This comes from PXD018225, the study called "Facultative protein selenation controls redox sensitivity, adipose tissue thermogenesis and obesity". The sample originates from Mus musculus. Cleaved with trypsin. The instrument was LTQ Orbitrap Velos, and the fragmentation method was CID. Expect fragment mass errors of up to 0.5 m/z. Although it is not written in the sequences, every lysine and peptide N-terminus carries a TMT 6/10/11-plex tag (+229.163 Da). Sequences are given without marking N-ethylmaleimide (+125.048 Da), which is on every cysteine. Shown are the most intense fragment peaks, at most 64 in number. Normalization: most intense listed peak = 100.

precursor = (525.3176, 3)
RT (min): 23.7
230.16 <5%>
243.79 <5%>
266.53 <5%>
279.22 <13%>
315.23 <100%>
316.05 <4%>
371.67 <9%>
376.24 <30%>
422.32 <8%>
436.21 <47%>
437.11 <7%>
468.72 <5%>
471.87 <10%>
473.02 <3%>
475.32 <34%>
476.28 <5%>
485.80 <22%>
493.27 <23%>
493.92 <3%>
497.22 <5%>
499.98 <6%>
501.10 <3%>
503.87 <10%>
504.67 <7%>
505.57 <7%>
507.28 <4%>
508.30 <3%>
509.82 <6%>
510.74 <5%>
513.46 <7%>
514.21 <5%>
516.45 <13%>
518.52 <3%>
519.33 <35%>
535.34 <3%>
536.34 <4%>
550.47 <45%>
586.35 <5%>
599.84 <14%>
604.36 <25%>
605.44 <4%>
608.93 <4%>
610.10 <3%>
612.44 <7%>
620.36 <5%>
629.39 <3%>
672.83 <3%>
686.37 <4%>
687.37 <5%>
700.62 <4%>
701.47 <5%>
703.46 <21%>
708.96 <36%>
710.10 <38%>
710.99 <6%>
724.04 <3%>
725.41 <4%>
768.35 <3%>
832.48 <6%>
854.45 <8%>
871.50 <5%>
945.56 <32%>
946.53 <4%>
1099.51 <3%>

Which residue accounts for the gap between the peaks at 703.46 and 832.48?
Gap of 129.02 observed, consistent with residue mass 129.04 for glutamate (E).

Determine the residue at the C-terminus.
K, that is, lysine.

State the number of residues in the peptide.
It contains 9 residues.

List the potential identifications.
{"RQDLEVEVK": "99%"}

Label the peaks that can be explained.
315.23: b3(2+), 436.21: b5(2+), 550.47: b7(2+), 519.33: precursor-H2O(3+), 475.32: y2, 945.56: y6, 376.24: y1, 604.36: y3, 485.80: b6(2+), 703.46: y4, 599.84: b8(2+), 371.67: b4(2+), 854.45: b5-NH3, 832.48: y5, 871.50: b5, 476.28: y2 M+1, 946.53: y6 M+1, 686.37: y4-NH3, 605.44: y3 M+1, 725.41: b4-NH3, 629.39: b3, 1099.51: b7

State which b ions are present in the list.
b3, b4, b5, b6, b7 and b8.

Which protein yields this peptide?
Extended synaptotagmin-2 (Esyt2, Q3TZZ7), residues 521 to 529.

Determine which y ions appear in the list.
y1, y2, y3, y4, y5 and y6.